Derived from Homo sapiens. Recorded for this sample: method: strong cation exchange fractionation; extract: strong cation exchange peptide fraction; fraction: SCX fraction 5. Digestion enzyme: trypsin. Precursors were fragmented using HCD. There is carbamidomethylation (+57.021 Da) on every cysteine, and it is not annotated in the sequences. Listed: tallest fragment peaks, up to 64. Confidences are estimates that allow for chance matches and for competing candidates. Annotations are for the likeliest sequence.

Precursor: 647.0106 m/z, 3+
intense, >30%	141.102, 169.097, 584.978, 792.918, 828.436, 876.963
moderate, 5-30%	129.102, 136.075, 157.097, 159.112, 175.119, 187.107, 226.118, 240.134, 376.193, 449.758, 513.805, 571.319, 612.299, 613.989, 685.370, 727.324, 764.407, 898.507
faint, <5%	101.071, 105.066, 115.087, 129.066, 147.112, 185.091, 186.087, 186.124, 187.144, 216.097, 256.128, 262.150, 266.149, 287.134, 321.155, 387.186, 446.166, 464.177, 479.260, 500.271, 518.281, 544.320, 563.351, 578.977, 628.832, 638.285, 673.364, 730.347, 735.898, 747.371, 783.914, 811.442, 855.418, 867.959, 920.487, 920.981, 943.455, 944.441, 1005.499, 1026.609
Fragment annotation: 584.978 -> y16+++, 792.918 -> y14++, 828.436 -> y15++, 876.963 -> y16++, 169.097 -> b2-H2O, 159.112 -> a2, 898.507 -> y7, 187.107 -> b2, 571.319 -> y9++, 513.805 -> y8++, 764.407 -> y13++, 449.758 -> y7++, 175.119 -> y1, 613.989 -> y17+++, 226.118 -> PAG internal, 685.370 -> y11++, 157.097 -> SP-CO internal, 867.959 -> y16-H2O++, 216.097 -> GGT internal, 920.981 -> y17++ iso1, 735.898 -> y12++, 673.364 -> y5, 287.134 -> AGGT internal, 185.091 -> SP internal, 256.128 -> SPA internal, 544.320 -> y4, 920.487 -> y17++, 783.914 -> y14-H2O++, 266.149 -> b3-H2O, 129.066 -> AG internal, 1026.609 -> y8, 628.832 -> y10++, 101.071 -> immonium Q, 186.087 -> AGG internal, 387.186 -> GTLD internal
Best candidate: VSPAGGTLDDKPKEQLQR (99%)
Molecular formula: C82H139N25O29
Calculated monoisotopic mass: 1938.0171 Da
Mass error: -3.6 ppm
Explained intensity: 74%
Backbone bonds with an ion: 14 of 17
Protein match: HMG box transcription factor BBX (BBX, Q8WY36)
Residues: 843-860
Taxon: Homo sapiens
Observed mass: 1938.010 Da